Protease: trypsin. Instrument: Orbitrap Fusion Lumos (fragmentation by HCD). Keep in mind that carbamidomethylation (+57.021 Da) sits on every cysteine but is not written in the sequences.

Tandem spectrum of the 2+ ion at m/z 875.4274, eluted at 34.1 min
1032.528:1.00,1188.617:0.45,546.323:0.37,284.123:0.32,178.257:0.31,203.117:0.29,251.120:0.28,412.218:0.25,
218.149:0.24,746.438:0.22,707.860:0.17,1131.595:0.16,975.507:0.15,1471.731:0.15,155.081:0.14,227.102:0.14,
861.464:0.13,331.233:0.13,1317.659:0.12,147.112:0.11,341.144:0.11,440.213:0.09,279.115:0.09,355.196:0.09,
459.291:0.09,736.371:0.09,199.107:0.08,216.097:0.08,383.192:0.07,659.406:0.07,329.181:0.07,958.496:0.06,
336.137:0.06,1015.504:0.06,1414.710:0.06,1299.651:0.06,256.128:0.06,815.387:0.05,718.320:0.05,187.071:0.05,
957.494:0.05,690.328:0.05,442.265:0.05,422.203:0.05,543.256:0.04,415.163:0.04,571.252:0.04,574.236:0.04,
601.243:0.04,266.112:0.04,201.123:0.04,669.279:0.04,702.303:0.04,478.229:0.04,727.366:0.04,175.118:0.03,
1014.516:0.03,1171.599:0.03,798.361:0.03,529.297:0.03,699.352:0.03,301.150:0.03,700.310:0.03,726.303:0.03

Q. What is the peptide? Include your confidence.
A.
* FMGPEGVGNDSISQIAK 99%

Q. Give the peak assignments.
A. 147.112 [y1] | 218.149 [y2] | 331.233 [y3] | 459.291 [y4] | 546.323 [y5] | 659.406 [y6] | 746.438 [y7] | 861.464 [y8] | 975.507 [y9] | 1032.528 [y10] | 1131.595 [y11] | 1188.617 [y12] | 1317.659 [y13] | 1414.710 [y14] | 707.860 [y14 2+] | 1471.731 [y15] | 736.371 [y15 2+] | 279.115 [b2] | 336.137 [b3] | 718.320 [b7] | 201.123 [y2-NH3] | 442.265 [y4-NH3] | 529.297 [y5-NH3] | 957.494 [y9-H2O] | 1014.516 [y10-H2O] | 1015.504 [y10-NH3] | 1171.599 [y12-NH3] | 1299.651 [y13-H2O] | 699.352 [y14-NH3 2+] | 727.366 [y15-H2O 2+] | 601.243 [b6-H2O] | 700.310 [b7-H2O] | 251.120 [a2] | 690.328 [a7] | 155.081 [int GP] | 187.071 [int EG] | 199.107 [int PE-CO] | 216.097 [int SQ] | 227.102 [int PE] | 266.112 [int GPE-H2O] | 284.123 [int GPE] | 329.181 [int ISQ] | 341.144 [int GPEG] | 383.192 [int PEGV] | 415.163 [int MGPE] | 440.213 [int PEGVG]

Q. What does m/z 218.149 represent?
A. m/z 218.149 is y2: the last 2 residues (AK), charge 1+.